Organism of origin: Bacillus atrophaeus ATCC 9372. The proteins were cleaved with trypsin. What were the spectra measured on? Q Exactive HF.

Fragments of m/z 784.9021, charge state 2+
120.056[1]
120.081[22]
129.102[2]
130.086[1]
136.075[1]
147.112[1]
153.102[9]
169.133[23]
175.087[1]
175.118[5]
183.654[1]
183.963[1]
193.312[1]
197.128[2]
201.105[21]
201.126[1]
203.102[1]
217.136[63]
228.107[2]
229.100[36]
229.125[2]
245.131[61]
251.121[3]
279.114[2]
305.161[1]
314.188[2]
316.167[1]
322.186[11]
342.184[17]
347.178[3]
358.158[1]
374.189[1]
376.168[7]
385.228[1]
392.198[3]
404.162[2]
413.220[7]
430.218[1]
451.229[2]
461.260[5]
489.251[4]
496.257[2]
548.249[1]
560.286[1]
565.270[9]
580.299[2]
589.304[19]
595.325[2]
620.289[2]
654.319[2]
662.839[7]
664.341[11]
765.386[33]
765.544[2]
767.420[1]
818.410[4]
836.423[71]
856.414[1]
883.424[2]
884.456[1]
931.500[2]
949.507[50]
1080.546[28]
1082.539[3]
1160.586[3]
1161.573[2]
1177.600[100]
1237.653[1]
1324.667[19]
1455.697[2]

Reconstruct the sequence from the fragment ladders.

The precursor at m/z 784.9021, charge 2+, has a neutral mass of 1567.790 Da.

y ions read from the C-terminal end; the starting point is water plus a proton (19.018):
y1 175.118: +156.100 = R
y2 322.186: +147.068 = F
y3 451.229: +129.043 = E
y4 565.270: +114.041 = N
y5 664.341: +99.071 = V
y6 765.386: +101.045 = T
y7 836.423: +71.037 = A
y8 949.507: +113.084 = L/I
y9 1080.546: +131.039 = M
y10 1177.600: +97.054 = P
y11 1324.667: +147.067 = F
y12 1455.697: +131.030 = M
Gap from the last y ion to MH+: 113.10 = L/I

Reading from the N-terminal end, the b series starts at a proton (1.007):
b2 245.131: +244.124 = possibly F + P, or L/I + M
b3 392.198: +147.067 = F
b4 489.251: +97.053 = P
b5 620.289: +131.038 = M

Record: peptide IMFPMIATVNEFR, matched; mass 1567.789 Da, calculated. These steps cannot tell L from I.

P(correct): 0.99
Identified fragments:
- 120.081: imm(F)
- 175.118: y1
- 201.105: internal PM-CO
- 217.136: a2
- 229.100: internal PM
- 245.131: b2
- 251.121: internal MF-CO
- 279.114: internal MF
- 305.161: y2-NH3
- 316.167: internal MIA
- 322.186: y2
- 342.184: internal PMI
- 374.189: b3-H2O
- 376.168: internal MFP
- 392.198: b3
- 413.220: internal PMIA
- 451.229: y3
- 461.260: a4
- 489.251: b4
- 548.249: y4-NH3
- 565.270: y4
- 580.299: y10-H2O(2+)
- 589.304: y10(2+)
- 620.289: b5
- 654.319: y11-NH3(2+)
- 662.839: y11(2+)
- 664.341: y5
- 765.386: y6
- 818.410: y7-H2O
- 836.423: y7
- 931.500: y8-H2O
- 949.507: y8
- 1080.546: y9
- 1177.600: y10
- 1324.667: y11
- 1455.697: y12